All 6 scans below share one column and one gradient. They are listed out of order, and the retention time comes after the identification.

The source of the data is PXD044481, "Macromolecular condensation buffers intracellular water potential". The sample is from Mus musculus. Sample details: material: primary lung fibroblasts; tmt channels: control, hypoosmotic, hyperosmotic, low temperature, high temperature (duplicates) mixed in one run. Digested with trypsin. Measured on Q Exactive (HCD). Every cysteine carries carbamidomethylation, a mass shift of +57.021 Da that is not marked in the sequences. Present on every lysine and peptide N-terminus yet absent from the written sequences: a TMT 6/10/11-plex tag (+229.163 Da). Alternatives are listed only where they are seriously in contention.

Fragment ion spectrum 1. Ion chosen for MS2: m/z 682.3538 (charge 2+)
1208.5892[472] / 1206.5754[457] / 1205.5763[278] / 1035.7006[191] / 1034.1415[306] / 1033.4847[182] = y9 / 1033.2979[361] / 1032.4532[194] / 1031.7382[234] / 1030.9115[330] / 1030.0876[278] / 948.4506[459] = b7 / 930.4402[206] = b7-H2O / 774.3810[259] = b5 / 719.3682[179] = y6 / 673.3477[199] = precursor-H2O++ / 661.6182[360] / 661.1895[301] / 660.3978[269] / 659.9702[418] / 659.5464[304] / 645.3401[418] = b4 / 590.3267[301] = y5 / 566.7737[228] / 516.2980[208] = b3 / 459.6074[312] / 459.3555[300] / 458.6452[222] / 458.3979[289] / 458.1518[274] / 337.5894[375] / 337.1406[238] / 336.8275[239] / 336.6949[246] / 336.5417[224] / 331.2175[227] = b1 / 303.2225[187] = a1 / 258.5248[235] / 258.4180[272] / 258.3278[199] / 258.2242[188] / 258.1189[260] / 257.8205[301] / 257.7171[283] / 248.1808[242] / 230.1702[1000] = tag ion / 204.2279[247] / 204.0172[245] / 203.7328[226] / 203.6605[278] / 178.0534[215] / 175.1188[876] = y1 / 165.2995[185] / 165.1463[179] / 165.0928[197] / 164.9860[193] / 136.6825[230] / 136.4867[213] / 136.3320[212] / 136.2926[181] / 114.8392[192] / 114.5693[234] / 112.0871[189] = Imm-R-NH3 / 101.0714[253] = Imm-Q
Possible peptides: {"TNAEESSLQR": "99%"}
Retention time: 36.1 min

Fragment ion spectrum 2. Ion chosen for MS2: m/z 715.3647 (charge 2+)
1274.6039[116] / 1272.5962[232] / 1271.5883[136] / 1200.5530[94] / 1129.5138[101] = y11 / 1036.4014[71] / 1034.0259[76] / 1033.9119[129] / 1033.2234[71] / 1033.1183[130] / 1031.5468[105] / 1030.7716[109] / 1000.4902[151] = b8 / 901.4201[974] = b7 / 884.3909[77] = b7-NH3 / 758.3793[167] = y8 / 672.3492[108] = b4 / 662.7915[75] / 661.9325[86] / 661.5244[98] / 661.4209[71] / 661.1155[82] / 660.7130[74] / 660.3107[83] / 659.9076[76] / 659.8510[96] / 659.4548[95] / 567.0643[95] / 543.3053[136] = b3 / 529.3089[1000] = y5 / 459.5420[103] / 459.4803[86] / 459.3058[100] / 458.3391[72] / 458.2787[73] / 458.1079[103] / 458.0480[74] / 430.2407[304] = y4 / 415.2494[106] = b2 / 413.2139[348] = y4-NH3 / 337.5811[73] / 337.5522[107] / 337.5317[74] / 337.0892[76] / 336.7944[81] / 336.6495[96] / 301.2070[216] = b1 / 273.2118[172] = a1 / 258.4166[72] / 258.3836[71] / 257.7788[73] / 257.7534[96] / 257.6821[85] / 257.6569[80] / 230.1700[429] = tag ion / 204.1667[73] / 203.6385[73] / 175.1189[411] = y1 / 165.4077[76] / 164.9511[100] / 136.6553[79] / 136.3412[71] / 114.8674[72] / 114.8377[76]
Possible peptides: {"ANQEGGDVPGTR": "99%"}
Retention time: 33.4 min

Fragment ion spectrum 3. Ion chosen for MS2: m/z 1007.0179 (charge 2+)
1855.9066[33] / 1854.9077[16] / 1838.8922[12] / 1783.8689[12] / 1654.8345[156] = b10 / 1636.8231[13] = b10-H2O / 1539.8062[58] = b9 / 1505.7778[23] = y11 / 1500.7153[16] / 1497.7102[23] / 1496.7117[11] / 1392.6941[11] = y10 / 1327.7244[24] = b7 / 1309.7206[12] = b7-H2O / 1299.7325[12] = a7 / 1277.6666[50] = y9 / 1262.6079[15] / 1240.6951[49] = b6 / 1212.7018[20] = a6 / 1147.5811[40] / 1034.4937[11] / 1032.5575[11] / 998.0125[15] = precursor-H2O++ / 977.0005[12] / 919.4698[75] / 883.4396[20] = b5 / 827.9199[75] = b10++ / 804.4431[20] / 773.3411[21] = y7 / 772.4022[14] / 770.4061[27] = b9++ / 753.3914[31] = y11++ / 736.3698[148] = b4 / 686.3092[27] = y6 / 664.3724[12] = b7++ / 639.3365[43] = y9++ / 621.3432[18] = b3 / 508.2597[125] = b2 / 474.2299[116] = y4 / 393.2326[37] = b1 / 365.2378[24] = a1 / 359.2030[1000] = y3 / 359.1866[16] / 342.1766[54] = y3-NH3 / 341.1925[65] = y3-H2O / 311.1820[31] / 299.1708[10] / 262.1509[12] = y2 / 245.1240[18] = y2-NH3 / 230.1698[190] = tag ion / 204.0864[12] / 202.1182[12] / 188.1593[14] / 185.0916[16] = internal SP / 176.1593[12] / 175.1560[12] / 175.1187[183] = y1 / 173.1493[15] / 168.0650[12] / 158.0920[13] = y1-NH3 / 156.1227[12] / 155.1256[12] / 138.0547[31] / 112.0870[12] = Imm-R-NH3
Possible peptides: {"YDLDFKSPDDPSR": "99%"}
Retention time: 95.5 min

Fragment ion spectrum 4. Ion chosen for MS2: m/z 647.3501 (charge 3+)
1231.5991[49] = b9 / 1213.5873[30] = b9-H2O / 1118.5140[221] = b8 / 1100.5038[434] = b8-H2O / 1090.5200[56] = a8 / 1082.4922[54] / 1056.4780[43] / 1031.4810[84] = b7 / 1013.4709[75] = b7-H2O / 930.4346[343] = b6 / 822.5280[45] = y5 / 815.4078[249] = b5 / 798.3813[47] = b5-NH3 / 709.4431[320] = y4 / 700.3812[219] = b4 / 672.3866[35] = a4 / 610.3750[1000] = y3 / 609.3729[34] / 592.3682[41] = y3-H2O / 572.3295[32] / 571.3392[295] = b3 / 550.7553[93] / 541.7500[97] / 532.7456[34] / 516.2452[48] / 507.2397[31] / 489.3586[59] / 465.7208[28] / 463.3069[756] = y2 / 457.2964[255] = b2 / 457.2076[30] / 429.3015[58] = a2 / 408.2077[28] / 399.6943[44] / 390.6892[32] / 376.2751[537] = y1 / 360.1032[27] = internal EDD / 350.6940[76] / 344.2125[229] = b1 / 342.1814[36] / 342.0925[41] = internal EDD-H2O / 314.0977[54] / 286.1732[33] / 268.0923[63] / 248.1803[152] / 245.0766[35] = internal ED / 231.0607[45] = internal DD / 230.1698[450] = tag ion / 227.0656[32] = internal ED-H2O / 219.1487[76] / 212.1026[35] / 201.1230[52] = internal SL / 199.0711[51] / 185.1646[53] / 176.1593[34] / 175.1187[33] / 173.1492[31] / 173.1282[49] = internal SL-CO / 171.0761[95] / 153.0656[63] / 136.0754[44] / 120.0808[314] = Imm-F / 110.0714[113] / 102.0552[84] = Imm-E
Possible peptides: {"NLNEDDTSLVFSK": "99%"}
Retention time: 112.4 min

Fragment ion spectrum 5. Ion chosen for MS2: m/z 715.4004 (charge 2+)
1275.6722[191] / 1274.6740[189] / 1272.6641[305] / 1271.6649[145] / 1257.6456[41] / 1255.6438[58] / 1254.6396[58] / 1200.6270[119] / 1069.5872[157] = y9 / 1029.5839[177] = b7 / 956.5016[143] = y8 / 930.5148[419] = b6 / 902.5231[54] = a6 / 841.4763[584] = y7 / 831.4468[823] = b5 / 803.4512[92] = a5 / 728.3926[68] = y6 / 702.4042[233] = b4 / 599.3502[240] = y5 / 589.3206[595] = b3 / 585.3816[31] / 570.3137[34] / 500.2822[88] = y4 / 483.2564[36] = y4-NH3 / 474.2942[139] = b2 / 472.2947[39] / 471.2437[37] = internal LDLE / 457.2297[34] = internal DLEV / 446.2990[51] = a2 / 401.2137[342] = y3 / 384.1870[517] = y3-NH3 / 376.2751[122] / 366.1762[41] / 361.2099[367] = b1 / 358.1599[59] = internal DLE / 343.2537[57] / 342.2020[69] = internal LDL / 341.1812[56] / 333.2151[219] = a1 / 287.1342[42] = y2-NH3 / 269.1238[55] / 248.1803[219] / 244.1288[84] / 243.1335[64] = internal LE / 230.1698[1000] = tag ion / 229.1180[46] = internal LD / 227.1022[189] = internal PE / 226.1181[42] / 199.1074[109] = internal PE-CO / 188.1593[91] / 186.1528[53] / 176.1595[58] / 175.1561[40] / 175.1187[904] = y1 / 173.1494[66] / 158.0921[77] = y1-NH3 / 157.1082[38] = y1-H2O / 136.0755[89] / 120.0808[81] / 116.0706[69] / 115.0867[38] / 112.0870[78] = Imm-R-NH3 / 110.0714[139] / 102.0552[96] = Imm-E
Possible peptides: {"MLDLEVVPER": "99%"}
Retention time: 123.1 min

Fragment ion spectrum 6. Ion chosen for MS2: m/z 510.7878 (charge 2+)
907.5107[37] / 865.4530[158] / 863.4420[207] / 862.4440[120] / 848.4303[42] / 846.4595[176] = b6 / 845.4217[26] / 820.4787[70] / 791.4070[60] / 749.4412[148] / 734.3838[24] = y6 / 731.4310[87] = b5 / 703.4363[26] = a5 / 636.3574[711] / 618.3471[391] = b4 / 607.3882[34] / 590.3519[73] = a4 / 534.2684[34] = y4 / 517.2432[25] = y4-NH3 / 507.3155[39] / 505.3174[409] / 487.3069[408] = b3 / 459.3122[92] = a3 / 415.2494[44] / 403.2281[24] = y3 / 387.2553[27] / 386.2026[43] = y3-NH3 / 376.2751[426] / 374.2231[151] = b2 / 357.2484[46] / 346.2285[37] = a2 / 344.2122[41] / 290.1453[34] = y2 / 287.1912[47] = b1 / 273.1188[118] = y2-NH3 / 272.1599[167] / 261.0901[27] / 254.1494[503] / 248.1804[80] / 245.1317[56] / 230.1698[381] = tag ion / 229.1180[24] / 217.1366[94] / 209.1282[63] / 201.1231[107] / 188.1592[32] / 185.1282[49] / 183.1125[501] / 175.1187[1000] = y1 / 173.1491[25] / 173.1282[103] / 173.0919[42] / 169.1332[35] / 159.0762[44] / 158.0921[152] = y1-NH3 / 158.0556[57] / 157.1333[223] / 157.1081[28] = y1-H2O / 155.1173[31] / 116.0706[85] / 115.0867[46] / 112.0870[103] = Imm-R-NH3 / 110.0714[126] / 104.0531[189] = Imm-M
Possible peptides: {"GSIMLDR": "99%"}
Retention time: 66.2 min